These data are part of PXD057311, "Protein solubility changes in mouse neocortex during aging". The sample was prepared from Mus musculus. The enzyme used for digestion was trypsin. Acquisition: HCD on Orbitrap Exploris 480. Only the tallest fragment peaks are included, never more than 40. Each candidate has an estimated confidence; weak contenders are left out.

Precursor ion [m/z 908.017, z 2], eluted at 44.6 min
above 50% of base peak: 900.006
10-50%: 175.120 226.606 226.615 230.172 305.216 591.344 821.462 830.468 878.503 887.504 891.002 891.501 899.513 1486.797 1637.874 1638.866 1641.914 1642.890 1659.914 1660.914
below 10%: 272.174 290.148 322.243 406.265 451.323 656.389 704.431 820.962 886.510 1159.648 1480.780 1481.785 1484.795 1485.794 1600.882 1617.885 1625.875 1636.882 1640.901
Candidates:
  (tmtpro)-TANLGAGAAQPLRDR (fairly high)
Modifications: a TMTpro tag on the N-terminus | Theoretical neutral mass: 1814.0083 Da | Explained intensity: 14% | Cleavages seen: 6 of 14 | From protein: Apolipoprotein E (Apoe, P08226) | Position in protein: 202-216 | Organism: Mus musculus | Neutral mass: 1814.019 Da | Stretches of unproven order: A2-N3, G5-Q10, P11-R13
Fragment assignments: 175.12 = y1; 290.15 = y2; 305.22 = cleaved tag; 406.27 = b1; 591.34 = b3; 656.39 = y5; 704.43 = b4; 820.96 = b14^2+; 1159.65 = b10